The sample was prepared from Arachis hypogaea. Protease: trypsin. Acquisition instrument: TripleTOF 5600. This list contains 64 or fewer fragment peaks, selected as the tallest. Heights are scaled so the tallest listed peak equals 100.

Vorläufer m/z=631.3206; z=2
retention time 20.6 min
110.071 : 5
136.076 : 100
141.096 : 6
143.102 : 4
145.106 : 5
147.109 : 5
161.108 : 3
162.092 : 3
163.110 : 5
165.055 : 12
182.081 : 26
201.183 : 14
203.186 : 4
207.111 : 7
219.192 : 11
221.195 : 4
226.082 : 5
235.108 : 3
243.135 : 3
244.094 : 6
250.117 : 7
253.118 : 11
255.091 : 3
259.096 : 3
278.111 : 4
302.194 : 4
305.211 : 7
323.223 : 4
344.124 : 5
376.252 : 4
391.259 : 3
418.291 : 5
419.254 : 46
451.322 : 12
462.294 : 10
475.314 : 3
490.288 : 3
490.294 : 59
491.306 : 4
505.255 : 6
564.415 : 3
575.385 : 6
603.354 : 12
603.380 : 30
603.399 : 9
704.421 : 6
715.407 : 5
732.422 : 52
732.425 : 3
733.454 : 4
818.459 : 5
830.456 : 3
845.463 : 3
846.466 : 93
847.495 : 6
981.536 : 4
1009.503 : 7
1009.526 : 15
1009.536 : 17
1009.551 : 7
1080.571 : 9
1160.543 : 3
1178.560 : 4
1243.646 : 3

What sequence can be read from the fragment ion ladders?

Precursor m/z = 631.3206, charge = 2+, neutral mass = 1260.627 Da.

b series, read from the N-terminus, beginning at a proton (1.007):
b1 419.254: +418.247 = N with the terminal +304.21
b2 490.294: +71.040 = A
b3 603.380: +113.086 = L/I
b4 732.422: +129.042 = E
b5 846.466: +114.044 = N
b6 1009.526: +163.060 = Y
b7 1080.571: +71.045 = A
MH+ - H2O - last b ion: 163.05 = Y

The sequence assigned to this spectrum is [iTRAQ8plex]-NALENYAY, and its computed mass is 1260.629 Da. These steps cannot tell L from I.

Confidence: 0.99
Fragment assignments:
182.08,y1
253.12,y2
419.25,b1
490.29,b2
603.38,b3
732.42,b4
846.47,b5
1009.53,b6
1080.57,b7
235.11,y2-H2O
391.26,a1
462.29,a2
575.39,a3
981.54,a6
226.08,int(EN-H2O)
243.14,int(LE)
244.09,int(EN)
136.08,imm(Y)